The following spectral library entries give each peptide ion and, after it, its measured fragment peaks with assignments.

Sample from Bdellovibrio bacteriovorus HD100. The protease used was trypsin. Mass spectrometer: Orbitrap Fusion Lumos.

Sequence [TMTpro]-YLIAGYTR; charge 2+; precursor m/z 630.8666
175.119 | 8 "y(1)"
226.822 | 7
230.170 | 2
232.177 | 1
233.180 | 2
259.139 | 5 "y(2)-NH3"
276.166 | 2 "y(2)"
292.129 | 1 "internal AGY"
305.214 | 3 "cleaved tag"
336.140 | 1
337.139 | 1
347.727 | 1
376.252 | 2
392.230 | 2
393.176 | 1 "internal AGYT"
421.226 | 1
422.202 | 2 "y(3)-NH3"
440.282 | 4 "a(1)"
449.305 | 2
451.320 | 3
468.277 | 9 "b(1)"
479.223 | 2 "y(4)-NH3"
487.321 | 1
489.337 | 2
496.250 | 3 "y(4)"
506.313 | 2
520.341 | 3
522.357 | 2
534.310 | 2
550.262 | 2 "y(5)-NH3"
567.287 | 4 "y(5)"
581.361 | 12 "b(2)"
608.851 | 1
618.379 | 1
621.860 | 2 "prec-H2O 2+"
648.872 | 2
666.448 | 1 "a(3)"
680.370 | 3 "y(6)"
694.444 | 10 "b(3)"
765.481 | 6 "b(4)"
788.408 | 2
790.425 | 2
793.455 | 8 "y(7)"
822.503 | 12 "b(5)"
956.516 | 3
957.574 | 3 "a(6)"
985.567 | 3 "b(6)"
1028.550 | 4
1031.562 | 3
1056.564 | 2
1082.565 | 8
1086.583 | 2
1088.583 | 3
1098.589 | 3
1099.589 | 61
1100.589 | 100
1103.598 | 22
1105.608 | 25
1128.590 | 4
1129.586 | 7
1131.593 | 2
1134.601 | 2
Assignment confidence: 0.99